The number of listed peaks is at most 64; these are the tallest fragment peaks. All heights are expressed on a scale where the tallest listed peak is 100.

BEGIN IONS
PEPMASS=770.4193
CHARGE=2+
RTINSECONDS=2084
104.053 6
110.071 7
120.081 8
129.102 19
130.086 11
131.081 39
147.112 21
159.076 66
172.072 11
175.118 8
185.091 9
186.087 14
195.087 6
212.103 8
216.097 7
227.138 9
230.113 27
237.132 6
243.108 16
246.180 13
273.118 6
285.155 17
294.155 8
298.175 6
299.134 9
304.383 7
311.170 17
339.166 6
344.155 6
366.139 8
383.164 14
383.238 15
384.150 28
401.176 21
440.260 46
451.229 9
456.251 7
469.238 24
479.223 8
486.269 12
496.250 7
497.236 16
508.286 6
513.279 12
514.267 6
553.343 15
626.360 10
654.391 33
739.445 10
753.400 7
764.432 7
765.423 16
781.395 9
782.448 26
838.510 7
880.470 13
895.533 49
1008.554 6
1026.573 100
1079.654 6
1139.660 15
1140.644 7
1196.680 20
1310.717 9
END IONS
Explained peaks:
immonium M 104.05
immonium H 110.07
y1-18 129.10
y1-17 130.09
a2 131.08
y1 147.11
b2 159.08
internal NG 172.07
internal AN 186.09
internal GH 195.09
b3-18 212.10
b3 230.11
internal HV 237.13
internal ANG 243.11
y2 246.18
internal NGI 285.16
internal GHV 294.16
b4 344.16
b5-18 383.16
y3 383.24
b5-17 384.15
b5 401.18
y4 440.26
b6-18 496.25
b6-17 497.24
y5 553.34
y6 654.39
y7-18 764.43
y7-17 765.42
y7 782.45
y8 895.53
y9-18 1008.55
y9 1026.57
y10 1139.66
y11 1196.68
y12 1310.72
Candidate sequences:
1. SAANGIMLQTIGHVK | 0.99
Modifications: none; Formula: C66H114N20O20S; Calculated monoisotopic mass: 1538.8239 Da; Intensity explained: 75%; Observed mass: 1538.824 Da

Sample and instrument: Sample origin: Prorocentrum donghaiense. Experimental condition: material: cells (field phytoplankton); setting: coastal sea, dinoflagellate bloom area; extract: tryptic peptides, high-pH reversed-phase fraction. enzyme=trypsin. Fragmentation by HCD; spectra measured on Q Exactive HF.